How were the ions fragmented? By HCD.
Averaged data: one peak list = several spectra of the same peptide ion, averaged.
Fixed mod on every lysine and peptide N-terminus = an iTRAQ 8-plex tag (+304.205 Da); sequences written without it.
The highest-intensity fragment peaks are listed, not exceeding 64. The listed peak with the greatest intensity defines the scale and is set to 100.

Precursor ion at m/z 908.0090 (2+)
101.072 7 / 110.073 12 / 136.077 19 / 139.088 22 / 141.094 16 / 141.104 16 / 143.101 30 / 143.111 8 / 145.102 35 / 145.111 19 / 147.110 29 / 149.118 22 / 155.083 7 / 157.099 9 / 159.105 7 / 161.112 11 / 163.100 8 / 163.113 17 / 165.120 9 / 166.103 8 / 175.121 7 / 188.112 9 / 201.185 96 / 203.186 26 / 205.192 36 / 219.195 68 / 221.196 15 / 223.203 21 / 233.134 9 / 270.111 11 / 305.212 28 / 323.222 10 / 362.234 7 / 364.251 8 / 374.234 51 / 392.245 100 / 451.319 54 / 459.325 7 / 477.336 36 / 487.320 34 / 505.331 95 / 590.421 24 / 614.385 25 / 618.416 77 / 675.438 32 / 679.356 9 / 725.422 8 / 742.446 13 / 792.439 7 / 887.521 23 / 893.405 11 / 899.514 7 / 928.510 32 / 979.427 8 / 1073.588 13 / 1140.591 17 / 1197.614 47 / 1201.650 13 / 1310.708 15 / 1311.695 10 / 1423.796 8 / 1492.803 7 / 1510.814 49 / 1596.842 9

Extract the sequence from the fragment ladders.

The neutral mass calculated from the precursor m/z 908.0090 and charge 2+ is 1814.003 Da.

With water plus a proton (19.018) as the starting point, the y ladder from the C-terminus reads:
y1 451.319: +432.301 = K(+304.21)
y2 614.385: +163.066 = Y
y3 742.446: +128.061 = Q
y? 928.510: +186.064 = a gap consistent with W, or A + D, or E + G
y? 1140.591: +212.081 = a gap consistent with D + P
y? 1197.614: +57.023 = G
y? 1310.708: +113.094 = L/I
y? 1423.796: +113.088 = L/I
What remains between the final y ion and the whole peptide (MH+)? 391.21 = S with the terminal +304.21

b ladder, read from the N-terminal end, beginning with a proton (1.007):
b1 392.245: +391.238 = S with the terminal +304.21
b2 505.331: +113.086 = L/I
b3 618.416: +113.085 = L/I
b4 675.438: +57.022 = G
b6 887.521: +212.083 = a gap consistent with D + P
b? 1073.588: +186.067 = a gap consistent with W, or A + D, or E + G
b? 1201.650: +128.062 = Q
From the last b ion to the whole peptide (MH+ - H2O): 595.35 = a gap consistent with K(+304.21) + Y

What the steps support is SLLG{212.083}{186.067}QYK; they leave the rest open. L is written for L/I.

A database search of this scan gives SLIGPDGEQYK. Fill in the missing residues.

Gap 212.083 -> PD (212.080)
Gap 186.067 -> GE (186.064)
Its calculated mass is 1814.004 Da, and the precursor gives 1814.003.

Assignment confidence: 99%
Fragment annotation:
| m/z | ion |
|---|---|
| 451.32 | y1+ |
| 614.39 | y2+ |
| 742.45 | y3+ |
| 928.51 | y5+ |
| 1140.59 | y7+ |
| 1197.61 | y8+ |
| 1310.71 | y9+ |
| 1423.80 | y10+ |
| 392.25 | b1+ |
| 505.33 | b2+ |
| 618.42 | b3+ |
| 675.44 | b4+ |
| 887.52 | b6+ |
| 1073.59 | b8+ |
| 1201.65 | b9+ |
| 725.42 | y3-NH3+ |
| 487.32 | b2-H2O+ |
| 364.25 | a1+ |
| 477.34 | a2+ |
| 590.42 | a3+ |
| 155.08 | int. GP |
| 270.11 | int. GPD |
| 101.07 | immonium Q |
| 136.08 | immonium Y |
| 305.21 | intact tag |
| 1311.70 | y9+ 13C |